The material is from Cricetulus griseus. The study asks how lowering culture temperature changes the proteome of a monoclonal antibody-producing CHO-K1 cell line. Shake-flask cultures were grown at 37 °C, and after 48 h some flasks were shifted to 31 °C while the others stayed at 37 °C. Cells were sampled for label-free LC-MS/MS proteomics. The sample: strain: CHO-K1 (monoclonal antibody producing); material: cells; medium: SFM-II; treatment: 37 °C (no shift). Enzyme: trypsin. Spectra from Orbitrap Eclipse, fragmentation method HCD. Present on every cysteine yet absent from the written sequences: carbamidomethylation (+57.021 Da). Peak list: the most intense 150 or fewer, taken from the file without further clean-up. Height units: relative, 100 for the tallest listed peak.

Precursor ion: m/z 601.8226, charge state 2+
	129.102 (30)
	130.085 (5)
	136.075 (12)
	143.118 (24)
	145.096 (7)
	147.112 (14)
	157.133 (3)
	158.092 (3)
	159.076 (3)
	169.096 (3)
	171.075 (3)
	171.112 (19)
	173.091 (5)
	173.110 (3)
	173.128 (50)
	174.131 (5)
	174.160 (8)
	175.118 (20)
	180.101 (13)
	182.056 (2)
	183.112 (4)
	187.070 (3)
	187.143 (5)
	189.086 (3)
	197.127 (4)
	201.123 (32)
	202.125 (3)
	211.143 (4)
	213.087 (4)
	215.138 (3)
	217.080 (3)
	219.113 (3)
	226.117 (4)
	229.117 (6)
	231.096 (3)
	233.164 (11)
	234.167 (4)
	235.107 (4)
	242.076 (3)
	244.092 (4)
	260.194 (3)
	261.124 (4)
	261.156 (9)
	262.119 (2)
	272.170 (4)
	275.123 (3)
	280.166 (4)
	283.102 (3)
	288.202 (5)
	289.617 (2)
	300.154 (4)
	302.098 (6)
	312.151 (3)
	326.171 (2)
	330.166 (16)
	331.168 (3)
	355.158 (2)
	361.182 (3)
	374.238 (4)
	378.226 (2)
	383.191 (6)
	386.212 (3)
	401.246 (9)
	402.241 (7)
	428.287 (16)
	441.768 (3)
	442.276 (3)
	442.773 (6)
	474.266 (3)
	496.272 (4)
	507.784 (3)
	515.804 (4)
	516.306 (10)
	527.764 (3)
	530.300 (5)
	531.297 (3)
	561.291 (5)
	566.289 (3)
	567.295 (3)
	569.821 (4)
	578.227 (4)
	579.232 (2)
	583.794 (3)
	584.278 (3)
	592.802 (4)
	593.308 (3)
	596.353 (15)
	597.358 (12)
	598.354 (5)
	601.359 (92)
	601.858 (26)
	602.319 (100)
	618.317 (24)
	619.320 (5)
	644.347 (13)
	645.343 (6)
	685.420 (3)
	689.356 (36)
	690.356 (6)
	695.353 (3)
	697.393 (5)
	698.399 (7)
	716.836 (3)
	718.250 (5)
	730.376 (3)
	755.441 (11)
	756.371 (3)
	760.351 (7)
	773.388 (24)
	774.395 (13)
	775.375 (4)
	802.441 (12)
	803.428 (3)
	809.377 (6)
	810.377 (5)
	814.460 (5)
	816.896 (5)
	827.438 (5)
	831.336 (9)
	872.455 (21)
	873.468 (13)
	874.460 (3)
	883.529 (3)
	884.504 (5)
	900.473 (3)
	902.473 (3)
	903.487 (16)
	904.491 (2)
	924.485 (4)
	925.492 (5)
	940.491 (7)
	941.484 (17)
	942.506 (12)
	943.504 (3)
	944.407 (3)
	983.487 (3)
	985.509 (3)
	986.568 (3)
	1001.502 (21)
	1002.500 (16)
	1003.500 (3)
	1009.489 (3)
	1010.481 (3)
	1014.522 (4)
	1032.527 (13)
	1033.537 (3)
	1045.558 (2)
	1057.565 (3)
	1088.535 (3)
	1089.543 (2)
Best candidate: AVETLAGSLGER
Match probability: 99%
Molecular formula: C50H87N15O19 | Theoretical neutral mass: 1201.6303 Da | Error: +0.3 ppm | Backbone bonds with an ion: 9 of 11 | Stretches of unproven order: A1-V2, G10-E11
Peak assignments: 175.118 = y1; 361.182 = y3; 474.266 = y4; 561.291 = y5; 618.317 = y6; 689.356 = y7; 802.441 = y8; 903.487 = y9; 1032.527 = y10; 171.112 = b2; 300.154 = b3; 158.092 = y1-NH3; 1014.522 = y10-H2O; 383.191 = b4-H2O; 496.272 = b5-H2O; 143.118 = a2; 330.166 = int VET; 331.168 = int VET 13C; 619.320 = y6 13C; 690.356 = y7 13C; 904.491 = y9 13C; 1033.537 = y10 13C